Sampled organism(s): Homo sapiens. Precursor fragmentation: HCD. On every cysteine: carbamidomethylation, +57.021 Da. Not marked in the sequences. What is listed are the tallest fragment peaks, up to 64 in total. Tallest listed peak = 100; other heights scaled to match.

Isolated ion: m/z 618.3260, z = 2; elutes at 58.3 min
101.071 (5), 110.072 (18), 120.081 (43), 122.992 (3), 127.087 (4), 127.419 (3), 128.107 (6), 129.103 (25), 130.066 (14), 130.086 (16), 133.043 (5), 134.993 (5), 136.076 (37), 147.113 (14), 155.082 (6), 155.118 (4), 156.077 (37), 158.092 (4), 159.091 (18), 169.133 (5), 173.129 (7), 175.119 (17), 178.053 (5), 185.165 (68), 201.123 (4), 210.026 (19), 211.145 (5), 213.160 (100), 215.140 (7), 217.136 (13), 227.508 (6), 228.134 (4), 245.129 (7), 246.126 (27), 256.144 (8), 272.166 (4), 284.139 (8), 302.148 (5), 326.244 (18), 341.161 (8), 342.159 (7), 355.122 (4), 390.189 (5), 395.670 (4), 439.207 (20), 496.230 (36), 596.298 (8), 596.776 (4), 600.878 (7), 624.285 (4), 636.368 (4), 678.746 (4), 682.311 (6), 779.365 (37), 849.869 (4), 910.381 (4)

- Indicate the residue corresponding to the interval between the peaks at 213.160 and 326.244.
  Observed 113.084, residue mass 113.084, matched to leucine or isoleucine (L/I).

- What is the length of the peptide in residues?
  Residues: 10.

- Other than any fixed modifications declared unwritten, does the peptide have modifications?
  Modifications to report: none.

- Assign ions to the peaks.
  156.077 = y1 +H, 342.159 = y2 +W, 439.207 = y3 +P, 496.230 = y4 +G, 682.311 = y5 +W, 779.365 = y6 +P, 390.189 = y6++, 213.160 = b2 +LV, 326.244 = b3 +L, 185.165 = a2, 127.087 = internal GP-CO, 155.082 = internal GP, 256.144 = internal PW-CO, 284.139 = internal PW, 341.161 = internal PWG, 110.072 = Imm-H, 159.091 = Imm-W

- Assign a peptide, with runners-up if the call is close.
  LVLMPWGPWH
P(correct): 0.99
Could also be: nothing close